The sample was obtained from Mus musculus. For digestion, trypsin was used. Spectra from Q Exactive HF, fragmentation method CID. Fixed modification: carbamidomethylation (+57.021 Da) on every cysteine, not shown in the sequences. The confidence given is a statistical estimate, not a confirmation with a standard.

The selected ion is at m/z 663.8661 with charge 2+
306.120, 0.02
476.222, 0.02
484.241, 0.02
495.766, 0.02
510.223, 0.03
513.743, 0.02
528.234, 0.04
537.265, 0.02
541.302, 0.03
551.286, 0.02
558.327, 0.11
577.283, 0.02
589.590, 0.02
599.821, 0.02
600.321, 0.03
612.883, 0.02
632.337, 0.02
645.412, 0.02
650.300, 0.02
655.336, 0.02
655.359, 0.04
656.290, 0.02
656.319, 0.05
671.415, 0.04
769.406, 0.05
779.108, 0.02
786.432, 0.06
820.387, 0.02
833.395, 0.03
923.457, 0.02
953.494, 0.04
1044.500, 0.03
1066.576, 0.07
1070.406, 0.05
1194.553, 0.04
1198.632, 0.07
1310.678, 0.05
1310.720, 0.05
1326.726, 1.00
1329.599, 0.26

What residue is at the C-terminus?
K (lysine).

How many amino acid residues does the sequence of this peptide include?
12 residues.

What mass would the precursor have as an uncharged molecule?
The m/z less the proton mass (1.00728), all multiplied by 2, is 1325.718 Da.

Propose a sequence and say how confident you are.
1) KPDSLDLPSLNK (99%)

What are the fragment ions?
internal PDSLD 528.234 | b5 541.302 | y10^2 551.286 | y5 558.327 | y11^2 599.821 | y11^2 13C 600.321 | prec-17^2 655.359 | b6 656.319 | y6 671.415 | b7 769.406 | y7 786.432 | b9 953.494 | b10 1066.576 | y11 1198.632 | prec 1326.726

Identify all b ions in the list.
b5, b6, b7, b9 and b10.

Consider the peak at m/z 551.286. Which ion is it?
That's y10^2 at m/z 551.286, in other words the last 10 residues (DSLDLPSLNK), charge 2+.

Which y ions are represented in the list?
y5, y6, y7, y10 and y11.

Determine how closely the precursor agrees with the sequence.
The expected m/z is 663.8668, making the error -1.1 ppm.